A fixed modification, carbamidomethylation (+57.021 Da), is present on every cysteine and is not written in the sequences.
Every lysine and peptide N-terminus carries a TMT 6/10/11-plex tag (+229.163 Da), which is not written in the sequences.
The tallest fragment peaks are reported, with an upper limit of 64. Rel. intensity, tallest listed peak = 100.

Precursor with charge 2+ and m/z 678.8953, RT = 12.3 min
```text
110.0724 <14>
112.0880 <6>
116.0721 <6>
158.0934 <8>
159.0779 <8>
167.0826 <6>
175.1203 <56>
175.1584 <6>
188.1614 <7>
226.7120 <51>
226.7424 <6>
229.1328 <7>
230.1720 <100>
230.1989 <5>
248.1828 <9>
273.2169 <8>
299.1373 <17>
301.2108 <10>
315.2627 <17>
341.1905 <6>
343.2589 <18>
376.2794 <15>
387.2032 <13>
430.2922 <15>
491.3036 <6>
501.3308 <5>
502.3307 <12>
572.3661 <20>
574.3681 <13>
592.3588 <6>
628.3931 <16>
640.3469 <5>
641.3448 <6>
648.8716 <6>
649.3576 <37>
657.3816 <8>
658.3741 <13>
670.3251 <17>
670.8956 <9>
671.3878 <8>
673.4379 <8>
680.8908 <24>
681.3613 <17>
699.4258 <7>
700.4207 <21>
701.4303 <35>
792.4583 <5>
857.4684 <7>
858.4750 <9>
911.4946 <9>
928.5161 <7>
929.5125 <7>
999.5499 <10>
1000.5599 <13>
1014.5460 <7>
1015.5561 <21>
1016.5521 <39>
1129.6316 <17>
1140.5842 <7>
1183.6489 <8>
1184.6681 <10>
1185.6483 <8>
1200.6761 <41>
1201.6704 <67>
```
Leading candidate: LSAAQPSNIAR (0.90)
Chemical formula: C55[13C]4H102N17[15N]O18
Mass error: +2.7 ppm
Explained intensity: 29%
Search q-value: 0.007
Neutral mass: 1355.776 Da
Matched peaks:
```text
110.0724 <14> ?
112.0880 <6> R-NH3 immonium
116.0721 <6> ?
158.0934 <8> y1-NH3
159.0779 <8> ?
167.0826 <6> ?
175.1203 <56> y1
175.1584 <6> ?
188.1614 <7> ?
226.7120 <51> ?
226.7424 <6> ?
229.1328 <7> y2-NH3
230.1720 <100> tag ion
230.1989 <5> ?
248.1828 <9> ?
273.2169 <8> ?
299.1373 <17> ?
301.2108 <10> ?
315.2627 <17> a1
341.1905 <6> ?
343.2589 <18> b1
376.2794 <15> ?
387.2032 <13> ?
430.2922 <15> b2
491.3036 <6> ?
501.3308 <5> b3
502.3307 <12> ?
572.3661 <20> b4
574.3681 <13> ?
592.3588 <6> ?
628.3931 <16> ?
640.3469 <5> y6-NH3
641.3448 <6> ?
648.8716 <6> ?
649.3576 <37> ?
657.3816 <8> y6
658.3741 <13> ?
670.3251 <17> ?
670.8956 <9> ?
671.3878 <8> ?
673.4379 <8> ?
680.8908 <24> ?
681.3613 <17> ?
699.4258 <7> ?
700.4207 <21> b5
701.4303 <35> ?
792.4583 <5> ?
857.4684 <7> ?
858.4750 <9> ?
911.4946 <9> ?
928.5161 <7> ?
929.5125 <7> ?
999.5499 <10> ?
1000.5599 <13> ?
1014.5460 <7> y10
1015.5561 <21> ?
1016.5521 <39> ?
1129.6316 <17> ?
1140.5842 <7> ?
1183.6489 <8> ?
1184.6681 <10> ?
1185.6483 <8> ?
1200.6761 <41> ?
1201.6704 <67> ?
```

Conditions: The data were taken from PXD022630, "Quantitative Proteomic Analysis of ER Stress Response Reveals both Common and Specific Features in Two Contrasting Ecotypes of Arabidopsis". The sample is from Arabidopsis thaliana. Experimental condition: material: whole seedlings. The proteins underwent trypsin digestion. These are HCD spectra acquired on Q Exactive.